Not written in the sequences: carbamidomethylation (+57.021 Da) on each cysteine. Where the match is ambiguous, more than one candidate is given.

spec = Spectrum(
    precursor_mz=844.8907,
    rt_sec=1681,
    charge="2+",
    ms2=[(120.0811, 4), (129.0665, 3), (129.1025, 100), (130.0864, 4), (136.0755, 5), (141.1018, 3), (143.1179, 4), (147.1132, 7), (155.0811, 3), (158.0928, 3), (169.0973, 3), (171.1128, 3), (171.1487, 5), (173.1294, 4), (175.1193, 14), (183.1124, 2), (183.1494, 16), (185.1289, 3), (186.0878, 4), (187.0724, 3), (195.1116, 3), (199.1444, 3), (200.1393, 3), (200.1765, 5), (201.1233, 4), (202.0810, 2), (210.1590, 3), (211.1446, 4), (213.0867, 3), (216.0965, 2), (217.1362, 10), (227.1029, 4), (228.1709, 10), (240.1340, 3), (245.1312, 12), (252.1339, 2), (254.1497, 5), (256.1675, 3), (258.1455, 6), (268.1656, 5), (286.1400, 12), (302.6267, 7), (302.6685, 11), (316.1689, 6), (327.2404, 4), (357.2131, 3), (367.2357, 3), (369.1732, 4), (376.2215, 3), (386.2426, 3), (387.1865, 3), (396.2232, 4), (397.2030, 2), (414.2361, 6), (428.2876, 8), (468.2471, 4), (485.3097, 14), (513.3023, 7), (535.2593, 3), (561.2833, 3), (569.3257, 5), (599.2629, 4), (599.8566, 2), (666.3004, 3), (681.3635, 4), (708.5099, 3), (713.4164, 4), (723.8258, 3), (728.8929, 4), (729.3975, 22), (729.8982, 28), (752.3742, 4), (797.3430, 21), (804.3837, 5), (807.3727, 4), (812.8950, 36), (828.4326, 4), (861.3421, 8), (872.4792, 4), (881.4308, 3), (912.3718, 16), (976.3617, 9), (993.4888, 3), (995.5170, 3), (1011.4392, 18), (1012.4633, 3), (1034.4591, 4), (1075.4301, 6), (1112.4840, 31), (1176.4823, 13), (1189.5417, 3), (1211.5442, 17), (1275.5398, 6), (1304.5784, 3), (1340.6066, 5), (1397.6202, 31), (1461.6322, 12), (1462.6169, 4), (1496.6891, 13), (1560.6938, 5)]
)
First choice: KVGEVTVDMMYGGM(ox)R (confidence 0.70); else KVGEVTVDMM(ox)YGGMR (confidence 0.15); else KVGEVTVDM(ox)MYGGMR (confidence 0.10)
Precursor neutral mass: 1687.767 Da
Fragment matches (best match): immonium Y (136.0755), y1-NH3 (158.0928), y1 (175.1193), a2 (200.1765), b2-H2O (210.1590), b2-NH3 (211.1446), b2 (228.1709), b3-NH3 (268.1656), b7²⁺ (357.2131), a4 (386.2426), b4-H2O (396.2232), b4-NH3 (397.2030), b4 (414.2361), a5 (485.3097), b5 (513.3023), y5-CH4SO (535.2593), y5 (599.2629), y6-CH4SO (666.3004), b7 (713.4164), y7-CH4SO (797.3430), precursor-CH4SO²⁺ (812.8950), b8 (828.4326), y7 (861.3421), y8-CH4SO (912.3718), y8 (976.3617), y9-CH4SO (1011.4392), y9 (1075.4301), y10-CH4SO (1112.4840), y10 (1176.4823), y11 (1275.5398), y13-CH4SO (1397.6202), y13 (1461.6322), y14-CH4SO (1496.6891), y14 (1560.6938)

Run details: The sample material stems from Echinococcus multilocularis. enzyme=trypsin. MS/MS fragmentation: HCD.